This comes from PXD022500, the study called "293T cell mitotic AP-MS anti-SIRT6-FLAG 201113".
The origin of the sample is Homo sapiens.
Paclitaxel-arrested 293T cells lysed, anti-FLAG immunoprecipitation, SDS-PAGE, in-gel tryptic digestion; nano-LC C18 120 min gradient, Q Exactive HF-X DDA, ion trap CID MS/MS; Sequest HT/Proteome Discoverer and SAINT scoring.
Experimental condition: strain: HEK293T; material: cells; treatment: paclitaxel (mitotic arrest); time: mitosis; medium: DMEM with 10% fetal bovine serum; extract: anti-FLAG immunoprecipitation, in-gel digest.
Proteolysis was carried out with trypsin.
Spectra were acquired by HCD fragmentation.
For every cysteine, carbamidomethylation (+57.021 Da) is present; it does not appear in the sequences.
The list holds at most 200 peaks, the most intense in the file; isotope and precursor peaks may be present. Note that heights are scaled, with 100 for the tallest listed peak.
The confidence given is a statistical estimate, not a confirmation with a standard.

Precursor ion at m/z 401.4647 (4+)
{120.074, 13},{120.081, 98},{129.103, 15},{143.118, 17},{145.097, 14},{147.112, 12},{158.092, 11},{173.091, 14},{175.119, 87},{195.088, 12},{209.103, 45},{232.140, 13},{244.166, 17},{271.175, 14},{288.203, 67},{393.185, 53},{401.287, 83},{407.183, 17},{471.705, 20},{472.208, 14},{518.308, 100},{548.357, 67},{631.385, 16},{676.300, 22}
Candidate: AHGHCLHEIFLLR (near certain, 99%)
Chemical formula: C72H111N23O17S
Theoretical neutral mass: 1601.8249 Da
Precursor mass error: +3.0 ppm
Matched intensity: 56%
Species: Homo sapiens
Peak assignments: 120.081 -> Imm-F; 158.092 -> y1-NH3; 175.119 -> y1; 195.088 -> int HG; 209.103 -> b2; 271.175 -> y2-NH3; 288.203 -> y2; 407.183 -> b7(2+); 471.705 -> b8(2+); 472.208 -> b8(2+) 13C; 548.357 -> y4; 676.300 -> b6